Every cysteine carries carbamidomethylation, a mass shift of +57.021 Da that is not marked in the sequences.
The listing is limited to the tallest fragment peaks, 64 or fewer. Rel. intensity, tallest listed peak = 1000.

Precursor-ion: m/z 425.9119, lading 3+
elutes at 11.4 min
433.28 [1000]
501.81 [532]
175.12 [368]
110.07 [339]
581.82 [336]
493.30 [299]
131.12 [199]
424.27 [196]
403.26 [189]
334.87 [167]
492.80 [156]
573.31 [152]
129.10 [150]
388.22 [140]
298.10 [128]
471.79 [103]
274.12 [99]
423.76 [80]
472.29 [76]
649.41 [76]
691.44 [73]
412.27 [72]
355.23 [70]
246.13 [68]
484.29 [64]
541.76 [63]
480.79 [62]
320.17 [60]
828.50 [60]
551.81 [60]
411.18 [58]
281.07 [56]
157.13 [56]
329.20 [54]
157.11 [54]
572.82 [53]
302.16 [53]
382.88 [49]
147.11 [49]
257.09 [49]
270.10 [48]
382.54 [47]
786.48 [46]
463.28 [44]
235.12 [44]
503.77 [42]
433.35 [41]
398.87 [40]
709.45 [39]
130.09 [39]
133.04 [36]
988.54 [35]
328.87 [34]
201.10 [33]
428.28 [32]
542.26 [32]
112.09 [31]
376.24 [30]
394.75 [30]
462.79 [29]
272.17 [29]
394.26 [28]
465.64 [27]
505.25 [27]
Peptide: LCHPLARPRR (firm)
PTMs: only the fixed ones | Chemical formula: C54H94N22O12S | Calculated monoisotopic mass: 1274.7142 Da | Intensity explained: 60%
Marked peaks:
433.28 [1000] y7 2+
501.81 [532] y8 2+
175.12 [368] y1
110.07 [339] imm H
581.82 [336] y9 2+
493.30 [299] y8-NH3 2+
131.12 [199] unassigned
424.27 [196] unassigned
403.26 [189] unassigned
334.87 [167] y8 3+
492.80 [156] unassigned
573.31 [152] y9-NH3 2+
129.10 [150] unassigned
388.22 [140] y9 3+
298.10 [128] internal CH
471.79 [103] unassigned
274.12 [99] b2
423.76 [80] unassigned
472.29 [76] unassigned
649.41 [76] unassigned
691.44 [73] internal PLARPR
412.27 [72] unassigned
355.23 [70] unassigned
246.13 [68] a2
484.29 [64] unassigned
541.76 [63] unassigned
480.79 [62] unassigned
320.17 [60] unassigned
828.50 [60] unassigned
551.81 [60] unassigned
411.18 [58] b3
281.07 [56] unassigned
157.13 [56] unassigned
329.20 [54] unassigned
157.11 [54] y1-H2O
572.82 [53] unassigned
302.16 [53] b5-H2O 2+
382.88 [49] unassigned
147.11 [49] unassigned
257.09 [49] unassigned
270.10 [48] internal CH-CO
382.54 [47] unassigned
786.48 [46] unassigned
463.28 [44] unassigned
235.12 [44] internal HP
503.77 [42] unassigned
433.35 [41] unassigned
398.87 [40] unassigned
709.45 [39] unassigned
130.09 [39] unassigned
133.04 [36] imm C(cam)
988.54 [35] unassigned
328.87 [34] unassigned
201.10 [33] unassigned
428.28 [32] y3
542.26 [32] unassigned
112.09 [31] imm R-NH3
376.24 [30] y6-NH3 2+
394.75 [30] unassigned
462.79 [29] unassigned
272.17 [29] unassigned
394.26 [28] unassigned
465.64 [27] unassigned
505.25 [27] unassigned

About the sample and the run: Experimental condition: run type: standard. Fragmentation = HCD. Origin: chemical peptide synthesis.